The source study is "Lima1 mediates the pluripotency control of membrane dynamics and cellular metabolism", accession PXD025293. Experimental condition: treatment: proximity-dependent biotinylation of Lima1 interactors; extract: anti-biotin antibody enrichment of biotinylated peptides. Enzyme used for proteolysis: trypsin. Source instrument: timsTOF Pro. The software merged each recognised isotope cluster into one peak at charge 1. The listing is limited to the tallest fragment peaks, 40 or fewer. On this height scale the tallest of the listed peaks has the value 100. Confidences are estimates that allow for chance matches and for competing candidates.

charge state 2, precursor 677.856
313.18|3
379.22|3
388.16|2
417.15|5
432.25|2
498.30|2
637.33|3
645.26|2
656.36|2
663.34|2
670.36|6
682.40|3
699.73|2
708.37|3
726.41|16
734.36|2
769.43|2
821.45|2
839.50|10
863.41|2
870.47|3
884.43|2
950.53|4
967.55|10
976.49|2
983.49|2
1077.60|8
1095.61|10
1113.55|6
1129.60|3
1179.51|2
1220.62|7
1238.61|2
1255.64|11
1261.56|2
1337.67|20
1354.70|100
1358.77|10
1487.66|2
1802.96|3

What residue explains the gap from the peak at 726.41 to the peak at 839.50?
gap=113.09; residue=leucine or isoleucine (L/I); residue mass=113.08

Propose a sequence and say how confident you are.
VC[+57.0215]QQLDLTHLK
Confidence: secure, 99%
Other candidates: n/a

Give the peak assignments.
* 388.16 = b3
* 417.15 = internal C[+57.0215]QQ
* 498.30 = y4
* 726.41 = y6
* 839.50 = y7
* 950.53 = y8-NH3
* 967.55 = y8
* 1077.60 = y9-H2O
* 1095.61 = y9
* 1238.61 = y10-NH3
* 1255.64 = y10